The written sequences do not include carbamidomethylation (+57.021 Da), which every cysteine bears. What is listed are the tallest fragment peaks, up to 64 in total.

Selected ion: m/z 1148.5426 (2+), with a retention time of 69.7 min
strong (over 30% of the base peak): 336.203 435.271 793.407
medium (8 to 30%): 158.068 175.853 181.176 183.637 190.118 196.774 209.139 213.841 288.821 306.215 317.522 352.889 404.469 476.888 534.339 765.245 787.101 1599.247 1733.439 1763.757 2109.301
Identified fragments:
793.41,y7
336.20,b3 +VVH
435.27,b4 +V
534.34,b5 +V
Candidate: VVHVVTSEMDNYEPGVYTEK (60%)

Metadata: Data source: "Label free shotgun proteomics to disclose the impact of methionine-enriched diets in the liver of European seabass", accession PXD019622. The sample is from Dicentrarchus labrax. Recorded for this sample: material: liver; time: 85 days of feeding. Digested with trypsin. The instrument was Q Exactive.